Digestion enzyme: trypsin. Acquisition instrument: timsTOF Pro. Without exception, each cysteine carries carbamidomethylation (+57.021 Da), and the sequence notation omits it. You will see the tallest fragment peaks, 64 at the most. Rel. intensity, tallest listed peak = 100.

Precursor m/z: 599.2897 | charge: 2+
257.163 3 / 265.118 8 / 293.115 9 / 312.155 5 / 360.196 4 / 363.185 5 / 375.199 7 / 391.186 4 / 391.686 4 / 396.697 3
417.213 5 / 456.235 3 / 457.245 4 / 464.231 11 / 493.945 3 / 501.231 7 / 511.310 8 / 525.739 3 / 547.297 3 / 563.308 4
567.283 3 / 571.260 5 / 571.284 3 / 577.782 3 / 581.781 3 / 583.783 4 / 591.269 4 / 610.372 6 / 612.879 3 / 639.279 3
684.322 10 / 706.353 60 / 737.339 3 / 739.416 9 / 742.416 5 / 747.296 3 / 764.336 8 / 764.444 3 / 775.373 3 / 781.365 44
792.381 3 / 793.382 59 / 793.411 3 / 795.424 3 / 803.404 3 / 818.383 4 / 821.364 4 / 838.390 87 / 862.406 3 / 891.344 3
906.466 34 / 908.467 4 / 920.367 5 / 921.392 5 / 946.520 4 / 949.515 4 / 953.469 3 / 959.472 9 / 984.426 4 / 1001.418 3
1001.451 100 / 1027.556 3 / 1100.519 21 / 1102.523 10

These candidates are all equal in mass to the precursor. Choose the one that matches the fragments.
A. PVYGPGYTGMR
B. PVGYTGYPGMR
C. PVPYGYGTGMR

Pick A, PVYGPGYTGMR.

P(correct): 99%
Annotation: [(265.118, "internal YT"), (360.196, "b3"), (363.185, "y3"), (391.186, "y7^2"), (391.686, "y7^2+i"), (417.213, "b4"), (464.231, "y4"), (501.231, "y9^2"), (571.284, "b6"), (684.322, "y6"), (764.336, "y7-NH3"), (781.365, "y7"), (821.364, "y8-NH3"), (838.390, "y8"), (984.426, "y9-NH3"), (1001.451, "y9"), (1100.519, "y10")]